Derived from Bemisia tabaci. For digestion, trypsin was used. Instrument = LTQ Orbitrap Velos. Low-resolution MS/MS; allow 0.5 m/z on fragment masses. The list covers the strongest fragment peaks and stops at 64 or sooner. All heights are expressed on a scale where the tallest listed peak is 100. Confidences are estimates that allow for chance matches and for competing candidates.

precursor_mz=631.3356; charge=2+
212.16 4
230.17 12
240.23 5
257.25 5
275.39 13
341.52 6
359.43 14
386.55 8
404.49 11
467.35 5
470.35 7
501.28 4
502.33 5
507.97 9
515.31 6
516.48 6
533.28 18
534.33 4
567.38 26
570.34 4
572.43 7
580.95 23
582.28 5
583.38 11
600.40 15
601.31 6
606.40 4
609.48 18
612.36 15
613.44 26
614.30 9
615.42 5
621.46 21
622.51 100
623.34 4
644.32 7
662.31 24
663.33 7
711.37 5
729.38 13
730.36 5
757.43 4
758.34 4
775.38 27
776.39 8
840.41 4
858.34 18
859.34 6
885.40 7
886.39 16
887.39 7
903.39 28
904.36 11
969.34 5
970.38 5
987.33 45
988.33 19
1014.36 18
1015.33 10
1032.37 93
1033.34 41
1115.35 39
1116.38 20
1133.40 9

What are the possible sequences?
TKEQIEEEKK
Estimated confidence: 0.99

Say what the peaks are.
275.39 [y2], 533.28 [y4], 662.31 [y5], 775.38 [y6], 903.39 [y7], 1032.37 [y8], 580.95 [y9++], 230.17 [b2], 600.40 [b5], 729.38 [b6], 858.34 [b7], 987.33 [b8], 1115.35 [b9], 257.25 [y2-H2O], 515.31 [y4-H2O], 644.32 [y5-H2O], 757.43 [y6-H2O], 758.34 [y6-NH3], 885.40 [y7-H2O], 886.39 [y7-NH3], 507.97 [y8-H2O++], 212.16 [b2-H2O], 470.35 [b4-NH3], 582.28 [b5-H2O], 583.38 [b5-NH3], 711.37 [b6-H2O], 840.41 [b7-H2O], 969.34 [b8-H2O], 622.51 [prec-H2O++], 534.33 [y4 isotope], 601.31 [b5 isotope], 663.33 [y5 isotope], 730.36 [b6 isotope], 776.39 [y6 isotope], 859.34 [b7 isotope], 887.39 [y7-NH3 isotope], 904.36 [y7 isotope], 988.33 [b8 isotope], 1033.34 [y8 isotope], 1116.38 [b9 isotope]